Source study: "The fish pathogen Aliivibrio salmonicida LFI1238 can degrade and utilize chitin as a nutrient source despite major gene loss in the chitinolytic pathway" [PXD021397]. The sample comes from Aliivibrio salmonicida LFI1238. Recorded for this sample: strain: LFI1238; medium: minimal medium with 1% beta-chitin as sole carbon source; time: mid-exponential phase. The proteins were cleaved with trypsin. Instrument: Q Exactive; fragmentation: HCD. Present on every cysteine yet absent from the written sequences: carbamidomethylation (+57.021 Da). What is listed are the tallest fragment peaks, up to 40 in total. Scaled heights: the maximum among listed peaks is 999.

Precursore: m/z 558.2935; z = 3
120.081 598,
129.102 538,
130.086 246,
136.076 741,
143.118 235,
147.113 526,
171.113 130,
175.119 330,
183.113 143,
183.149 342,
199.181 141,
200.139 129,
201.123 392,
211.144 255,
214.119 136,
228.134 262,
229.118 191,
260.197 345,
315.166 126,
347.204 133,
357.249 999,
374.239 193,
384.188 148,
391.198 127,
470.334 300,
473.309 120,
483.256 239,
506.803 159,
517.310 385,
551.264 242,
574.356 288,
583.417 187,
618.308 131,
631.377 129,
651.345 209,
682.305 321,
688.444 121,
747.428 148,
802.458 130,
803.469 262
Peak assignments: {"147.113": "y1+", "260.197": "y2+", "357.249": "y3+", "470.334": "y4+", "583.417": "y5+", "551.264": "b5+", "682.305": "b6+", "129.102": "y1-H2O+", "130.086": "y1-NH3+", "618.308": "b6-CH4SO+", "183.149": "LP-CO internal", "211.144": "LP internal", "391.198": "NYL internal", "120.081": "immonium F", "136.076": "immonium Y"}
Rank 1: KGM(ox)FAMMNYLLPLK [very likely] / KGMFAM(ox)MNYLLPLK [long shot]
The doubt is over which residue is modified.
Modified residues: oxidation on M3; Elemental formula: C77H125N17O18S3; Matched intensity: 55%; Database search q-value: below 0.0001; Source protein: Phosphoenolpyruvate carboxykinase (ATP) (pckA, B6EGP7); Protein positions: 213-226; Taxon: Aliivibrio salmonicida; Observed mass: 1671.859 Da
Likely also present: VPTANVSVVDLTVNLK, charge 3, m/z 556.99; its peaks: y3+ 374.239, y4+ 473.309, b5+ 483.256, y5+ 574.356